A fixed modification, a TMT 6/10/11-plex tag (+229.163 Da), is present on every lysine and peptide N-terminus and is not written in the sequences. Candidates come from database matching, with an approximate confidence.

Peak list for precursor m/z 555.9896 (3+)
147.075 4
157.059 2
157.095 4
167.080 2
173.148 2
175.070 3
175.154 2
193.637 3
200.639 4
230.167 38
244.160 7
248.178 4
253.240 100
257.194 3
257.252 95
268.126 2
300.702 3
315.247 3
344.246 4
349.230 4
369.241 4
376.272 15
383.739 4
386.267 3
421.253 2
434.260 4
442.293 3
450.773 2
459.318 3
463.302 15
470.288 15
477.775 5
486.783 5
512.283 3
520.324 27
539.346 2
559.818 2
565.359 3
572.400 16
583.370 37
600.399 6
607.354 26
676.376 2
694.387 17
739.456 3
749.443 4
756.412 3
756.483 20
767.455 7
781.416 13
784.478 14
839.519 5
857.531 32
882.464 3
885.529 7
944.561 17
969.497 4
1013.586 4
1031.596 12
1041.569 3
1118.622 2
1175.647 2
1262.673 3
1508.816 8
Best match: RTLPSTSSSGSK (prob. 99%)
PTMs: only the fixed ones
Chemical formula: C64[13C]8H126N18[15N]2O24
Explained intensity: 55%
Backbone bonds with an ion: 11 of 11
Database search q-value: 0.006
From protein: Nuclear factor 1 C-type (NFIC, P08651)
Residues whose order the peaks leave open: none
Ion assignments:
147.075 4 internal-SS-CO
157.059 2 internal-SS-H2O
157.095 4 none
167.080 2 none
173.148 2 none
175.070 3 internal-SS
175.154 2 none
193.637 3 b1²⁺
200.639 4 none
230.167 38 tag ion
244.160 7 b2²⁺
248.178 4 none
253.240 100 none
257.194 3 none
257.252 95 none
268.126 2 none
300.702 3 b3²⁺
315.247 3 none
344.246 4 none
349.230 4 b4²⁺
369.241 4 none
376.272 15 y1
383.739 4 b5-H2O²⁺
386.267 3 b1
421.253 2 none
434.260 4 b6-H2O²⁺
442.293 3 none
450.773 2 none
459.318 3 a2
463.302 15 y2
470.288 15 b2-NH3
477.775 5 b7-H2O²⁺
486.783 5 b7²⁺
512.283 3 none
520.324 27 y3
539.346 2 none
559.818 2 none
565.359 3 none
572.400 16 a3
583.370 37 b3-NH3
600.399 6 b3
607.354 26 y4
676.376 2 y5-H2O
694.387 17 y5
739.456 3 none
749.443 4 none
756.412 3 none
756.483 20 a5
767.455 7 b5-NH3
781.416 13 y6
784.478 14 b5
839.519 5 none
857.531 32 a6
882.464 3 y7
885.529 7 b6
944.561 17 none
969.497 4 y8
1013.586 4 none
1031.596 12 none
1041.569 3 b8-H2O
1118.622 2 none
1175.647 2 none
1262.673 3 y11-H2O
1508.816 8 none

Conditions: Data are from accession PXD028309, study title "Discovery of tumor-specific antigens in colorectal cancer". Taxon: Homo sapiens. Conditions of this sample: material: cells; strain: RKO; clinical group: colorectal carcinoma; extract: MHC class I immunoprecipitation (W6/32); tmt channels: four technical replicates of one cell line (126-129). The digest was prepared with trypsin. Mass spectrometer used: Orbitrap Exploris 480.